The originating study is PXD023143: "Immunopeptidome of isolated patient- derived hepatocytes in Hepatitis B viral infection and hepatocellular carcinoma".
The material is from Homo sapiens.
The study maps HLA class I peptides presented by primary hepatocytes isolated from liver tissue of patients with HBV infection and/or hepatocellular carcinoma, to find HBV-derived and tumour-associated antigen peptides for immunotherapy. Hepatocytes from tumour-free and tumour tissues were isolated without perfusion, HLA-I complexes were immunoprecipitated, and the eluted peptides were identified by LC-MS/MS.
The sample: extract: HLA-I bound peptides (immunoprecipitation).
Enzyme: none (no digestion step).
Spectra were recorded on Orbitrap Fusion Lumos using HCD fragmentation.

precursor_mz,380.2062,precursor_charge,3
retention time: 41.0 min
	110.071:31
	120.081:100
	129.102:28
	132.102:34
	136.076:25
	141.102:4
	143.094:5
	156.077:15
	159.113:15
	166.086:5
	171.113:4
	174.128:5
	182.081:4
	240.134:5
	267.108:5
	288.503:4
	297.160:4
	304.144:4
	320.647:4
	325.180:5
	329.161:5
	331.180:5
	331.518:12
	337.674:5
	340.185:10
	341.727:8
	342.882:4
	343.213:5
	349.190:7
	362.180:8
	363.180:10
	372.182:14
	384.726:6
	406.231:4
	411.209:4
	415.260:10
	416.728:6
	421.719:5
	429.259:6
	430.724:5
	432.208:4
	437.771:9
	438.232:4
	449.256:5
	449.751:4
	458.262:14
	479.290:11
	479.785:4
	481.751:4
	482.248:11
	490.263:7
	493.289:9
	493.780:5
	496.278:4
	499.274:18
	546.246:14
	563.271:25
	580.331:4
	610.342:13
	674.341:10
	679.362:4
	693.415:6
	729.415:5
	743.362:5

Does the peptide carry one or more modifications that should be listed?
Yes, the following: oxidation on M2.

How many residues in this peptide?
Its length is 9 residues.

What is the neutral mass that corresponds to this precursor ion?
1137.597 Da, from (m/z − 1.00728) × 3.

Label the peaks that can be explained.
120.081 immonium F | 132.102 y(1) | 304.144 b(2) | 329.161 b(5)-NH3²⁺ | 337.674 b(5)²⁺ | 372.182 b(6)-H2O²⁺ | 421.719 b(7)-H2O²⁺ | 430.724 b(7)²⁺ | 482.248 b(4)-CH4SO | 546.246 b(4) | 610.342 b(5)-CH4SO | 674.341 b(5) | 743.362 b(6)-H2O

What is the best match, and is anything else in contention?
- RM[+15.9949]QNKSVFI | near certain

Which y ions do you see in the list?
y1.

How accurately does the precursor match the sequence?
From the calculated m/z, 380.2061, an error of +0.3 ppm follows.

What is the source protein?
Protein HTATIP2 (HTATIP2, Q9BUP3), residues 15 to 23.